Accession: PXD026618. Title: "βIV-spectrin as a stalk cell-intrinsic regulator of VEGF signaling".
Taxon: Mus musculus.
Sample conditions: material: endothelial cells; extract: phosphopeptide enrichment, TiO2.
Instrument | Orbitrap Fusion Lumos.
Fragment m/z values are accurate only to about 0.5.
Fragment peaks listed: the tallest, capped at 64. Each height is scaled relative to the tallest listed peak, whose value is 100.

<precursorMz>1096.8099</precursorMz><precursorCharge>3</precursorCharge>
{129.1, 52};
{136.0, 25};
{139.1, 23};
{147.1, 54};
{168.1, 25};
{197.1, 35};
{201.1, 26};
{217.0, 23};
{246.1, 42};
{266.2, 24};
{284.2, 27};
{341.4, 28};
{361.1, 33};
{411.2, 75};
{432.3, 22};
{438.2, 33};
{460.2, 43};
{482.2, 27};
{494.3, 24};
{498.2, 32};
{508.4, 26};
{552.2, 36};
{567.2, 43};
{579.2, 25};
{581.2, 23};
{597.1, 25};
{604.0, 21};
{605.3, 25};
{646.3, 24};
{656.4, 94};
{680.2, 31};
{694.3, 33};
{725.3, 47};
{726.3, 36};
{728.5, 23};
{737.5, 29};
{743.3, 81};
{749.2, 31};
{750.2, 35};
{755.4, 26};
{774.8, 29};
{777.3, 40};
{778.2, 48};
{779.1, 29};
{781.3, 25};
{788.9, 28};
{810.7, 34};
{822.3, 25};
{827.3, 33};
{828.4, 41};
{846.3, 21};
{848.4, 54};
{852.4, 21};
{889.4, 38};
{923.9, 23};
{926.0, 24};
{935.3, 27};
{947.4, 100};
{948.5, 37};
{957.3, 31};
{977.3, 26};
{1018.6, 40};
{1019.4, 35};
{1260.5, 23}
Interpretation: not identified